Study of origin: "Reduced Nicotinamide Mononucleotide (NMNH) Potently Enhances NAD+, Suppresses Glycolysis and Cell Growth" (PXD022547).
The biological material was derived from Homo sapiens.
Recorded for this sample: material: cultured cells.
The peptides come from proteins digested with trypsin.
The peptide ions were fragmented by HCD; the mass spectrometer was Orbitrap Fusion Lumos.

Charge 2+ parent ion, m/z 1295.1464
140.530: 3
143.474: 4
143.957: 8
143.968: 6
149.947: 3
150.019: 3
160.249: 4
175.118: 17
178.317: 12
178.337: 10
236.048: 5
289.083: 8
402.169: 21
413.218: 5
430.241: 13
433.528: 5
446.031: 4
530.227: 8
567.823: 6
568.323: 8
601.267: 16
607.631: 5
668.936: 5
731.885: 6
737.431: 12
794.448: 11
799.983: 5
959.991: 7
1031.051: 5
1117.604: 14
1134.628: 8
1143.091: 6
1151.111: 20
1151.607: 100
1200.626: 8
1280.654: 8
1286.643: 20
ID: [Acetyl]-MDLQAAGAQAQGAAEPSRGPPLPSAR [90%]
Chemical formula: C108H177N35O37S | Calculated monoisotopic mass: 2588.2765 Da | Mass error: +0.7 ppm | Protein: Coordinator of PRMT5 and differentiation stimulator (COPRS, Q9NQ92) | Residues: 1-26 | Species: Homo sapiens | Order taken from the database: M1-D2, A6-Q11, G12-E15, P16-R18, P20-L22, P23-A25
Annotated peaks: y1 (175.118); b2 (289.083); b3 (402.169); y4-NH3 (413.218); y4 (430.241); b4 (530.227); b5 (601.267); y15 2+ (731.885); y7 (737.431); y8 (794.448); y11-NH3 (1117.604); y11 (1134.628); y24 2+ (1151.111); precursor-NH3 2+ (1286.643)